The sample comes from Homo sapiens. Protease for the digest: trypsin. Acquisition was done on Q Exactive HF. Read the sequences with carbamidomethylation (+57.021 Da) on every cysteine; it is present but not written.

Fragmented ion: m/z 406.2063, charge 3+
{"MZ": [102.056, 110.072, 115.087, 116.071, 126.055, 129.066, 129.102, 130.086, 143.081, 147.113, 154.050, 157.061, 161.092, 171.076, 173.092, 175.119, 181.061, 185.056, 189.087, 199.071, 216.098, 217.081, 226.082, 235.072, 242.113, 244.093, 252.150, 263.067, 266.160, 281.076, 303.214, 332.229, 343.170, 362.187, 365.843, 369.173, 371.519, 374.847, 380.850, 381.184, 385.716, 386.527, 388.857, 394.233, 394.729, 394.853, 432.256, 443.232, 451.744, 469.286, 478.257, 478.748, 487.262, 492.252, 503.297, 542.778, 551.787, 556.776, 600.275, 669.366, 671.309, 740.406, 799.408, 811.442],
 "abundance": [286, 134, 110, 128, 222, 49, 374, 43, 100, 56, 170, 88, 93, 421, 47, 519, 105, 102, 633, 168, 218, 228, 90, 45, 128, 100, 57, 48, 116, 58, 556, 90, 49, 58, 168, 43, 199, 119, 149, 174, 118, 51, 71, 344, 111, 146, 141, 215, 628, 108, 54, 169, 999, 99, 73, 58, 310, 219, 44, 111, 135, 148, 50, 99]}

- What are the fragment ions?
  175.119: y1 +R | 303.214: y2 +K | 432.256: y3 +E | 503.297: y4 +A | 252.150: y4²⁺ | 394.233: y6²⁺ +RQ | 451.744: y7²⁺ +D | 487.262: y8²⁺ +A | 551.787: y9²⁺ +E | 244.093: b2 +NE | 385.716: y6-NH3²⁺ | 443.232: y7-NH3²⁺ | 478.257: y8-H2O²⁺ | 478.748: y8-NH3²⁺ | 542.778: y9-H2O²⁺ | 226.082: b2-H2O | 216.098: a2 | 343.170: ADR internal | 102.056: Imm-E

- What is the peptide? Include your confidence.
  NEADRQAEKR
Certainty: confident

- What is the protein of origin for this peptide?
  Phosphatase and actin regulator 4 (PHACTR4, Q8IZ21), residues 608 to 617.

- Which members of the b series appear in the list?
  b2.

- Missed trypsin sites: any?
  Yes, 2; the enzyme did not cut after R5 and K9.

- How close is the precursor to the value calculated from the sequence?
  With a calculated m/z of 406.2058, the error comes to +1.2 ppm.